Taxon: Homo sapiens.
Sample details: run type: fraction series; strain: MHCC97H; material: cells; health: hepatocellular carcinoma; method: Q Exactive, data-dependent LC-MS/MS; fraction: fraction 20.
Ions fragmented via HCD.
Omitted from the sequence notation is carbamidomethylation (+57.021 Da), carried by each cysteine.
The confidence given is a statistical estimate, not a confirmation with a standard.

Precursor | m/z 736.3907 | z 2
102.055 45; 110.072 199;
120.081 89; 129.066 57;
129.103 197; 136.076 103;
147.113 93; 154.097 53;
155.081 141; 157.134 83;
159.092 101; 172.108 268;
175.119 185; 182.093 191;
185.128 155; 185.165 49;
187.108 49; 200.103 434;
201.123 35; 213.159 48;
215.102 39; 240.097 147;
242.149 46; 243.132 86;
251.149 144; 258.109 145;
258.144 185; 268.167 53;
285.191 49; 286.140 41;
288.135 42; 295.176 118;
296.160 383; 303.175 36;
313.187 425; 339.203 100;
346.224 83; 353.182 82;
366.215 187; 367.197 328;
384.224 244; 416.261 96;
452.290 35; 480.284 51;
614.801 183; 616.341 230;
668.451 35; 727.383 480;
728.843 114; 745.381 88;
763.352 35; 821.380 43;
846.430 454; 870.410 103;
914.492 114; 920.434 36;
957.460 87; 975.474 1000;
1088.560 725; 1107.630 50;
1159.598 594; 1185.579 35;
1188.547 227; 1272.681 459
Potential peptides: {"QALAIETEAELQR": "secure"}
Calculated mass: 1470.7678 Da
Explained intensity: 70%
Organism: Homo sapiens
Precursor neutral mass: 1470.767 Da
Order taken from the database: Q1-A2, A9-E10
Matched peaks: 975.47 (y8), 1088.56 (y9), 1159.60 (y10), 727.38 (parent-H2O++), 1272.68 (y11), 846.43 (y7), 200.10 (b2), 313.19 (b3), 296.16 (b3-NH3), 367.20 (b4-NH3), 172.11 (a2), 384.22 (b4), 616.34 (y5), 182.09 (b2-H2O), 366.22 (b4-H2O), 175.12 (y1), 185.13 (int(AL)), 295.18 (b3-H2O), 416.26 (y3), 745.38 (y6), 957.46 (y8-H2O), 243.13 (int(IE)), 157.13 (int(AL-CO)), 480.28 (b5-NH3), 285.19 (a3), 242.15 (int(LQ)), 102.06 (imm. E), 303.18 (y2)